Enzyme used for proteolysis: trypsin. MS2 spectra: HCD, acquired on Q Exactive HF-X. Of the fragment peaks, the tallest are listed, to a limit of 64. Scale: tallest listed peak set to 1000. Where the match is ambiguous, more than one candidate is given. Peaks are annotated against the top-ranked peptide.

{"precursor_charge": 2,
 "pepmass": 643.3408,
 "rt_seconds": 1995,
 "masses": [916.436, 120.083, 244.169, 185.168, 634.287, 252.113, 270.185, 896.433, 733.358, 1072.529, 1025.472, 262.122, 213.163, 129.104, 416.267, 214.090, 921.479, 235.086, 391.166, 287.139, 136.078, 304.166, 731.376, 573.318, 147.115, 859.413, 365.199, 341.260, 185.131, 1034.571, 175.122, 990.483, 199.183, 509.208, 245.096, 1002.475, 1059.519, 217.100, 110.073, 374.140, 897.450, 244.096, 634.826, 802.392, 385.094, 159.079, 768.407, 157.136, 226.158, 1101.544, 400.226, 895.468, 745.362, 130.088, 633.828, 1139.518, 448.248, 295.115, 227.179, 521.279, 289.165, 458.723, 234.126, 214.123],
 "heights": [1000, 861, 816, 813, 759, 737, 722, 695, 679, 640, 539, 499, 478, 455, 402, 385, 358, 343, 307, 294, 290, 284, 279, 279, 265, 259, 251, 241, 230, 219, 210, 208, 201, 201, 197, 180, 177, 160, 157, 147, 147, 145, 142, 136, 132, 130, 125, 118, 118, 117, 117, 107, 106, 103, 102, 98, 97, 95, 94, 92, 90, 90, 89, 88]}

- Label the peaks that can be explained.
  147.12 y_1 +K
244.17 y_2 +P
521.28 y_4 +NY
921.48 y_8
1034.57 y_9 +I
252.11 b_2 +NH
365.20 b_3 +I
129.10 y_1-H2O
130.09 y_1-NH3
226.16 y_2-H2O
235.09 b_2-NH3
634.83 precursor-NH3²⁺
110.07 Imm-H
136.08 Imm-Y

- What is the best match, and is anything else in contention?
  NHIASIENYPK
Match confidence: 99%